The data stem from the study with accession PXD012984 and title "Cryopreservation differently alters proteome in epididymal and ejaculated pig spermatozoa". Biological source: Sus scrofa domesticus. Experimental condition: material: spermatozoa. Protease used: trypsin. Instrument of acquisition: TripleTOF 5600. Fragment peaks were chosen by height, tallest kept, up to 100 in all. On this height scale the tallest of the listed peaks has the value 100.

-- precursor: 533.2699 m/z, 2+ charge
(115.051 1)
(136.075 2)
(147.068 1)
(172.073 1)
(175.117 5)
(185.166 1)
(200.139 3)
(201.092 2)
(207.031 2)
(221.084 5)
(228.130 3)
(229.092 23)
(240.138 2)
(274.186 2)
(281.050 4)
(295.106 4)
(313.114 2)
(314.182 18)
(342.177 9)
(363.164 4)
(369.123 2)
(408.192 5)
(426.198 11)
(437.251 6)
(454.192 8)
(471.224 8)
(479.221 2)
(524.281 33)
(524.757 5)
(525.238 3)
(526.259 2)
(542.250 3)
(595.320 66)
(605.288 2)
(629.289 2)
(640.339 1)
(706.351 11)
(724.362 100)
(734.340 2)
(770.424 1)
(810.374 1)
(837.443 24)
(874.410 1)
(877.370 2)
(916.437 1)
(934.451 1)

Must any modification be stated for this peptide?
Nope.

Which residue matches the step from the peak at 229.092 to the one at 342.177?
The gap equals 113.085 and corresponds to leucine or isoleucine (L/I), which has a residue mass of 113.084.

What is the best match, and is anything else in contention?
GGNLEASYVR (prob. 99%)

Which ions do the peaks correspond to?
115.05,b2
136.08,imm Y
172.07,internal GN
175.12,y1
229.09,b3
274.19,y2
314.18,a4
342.18,b4
437.25,y3
454.19,b5-NH3
471.22,b5
524.28,y4
524.76,precursor-NH3 2+
525.24,b6-NH3
542.25,b6
595.32,y5
629.29,b7
706.35,y6-H2O
724.36,y6
837.44,y7
874.41,b9-NH3
934.45,y8-NH3

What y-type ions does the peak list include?
y1, y2, y3, y4, y5, y6 and y7.

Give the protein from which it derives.
Zonadhesin (ZAN, Q28983), residues 1235 to 1244 (other genes whose proteins hold it: 8).

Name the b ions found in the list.
b2, b3, b4, b5, b6 and b7.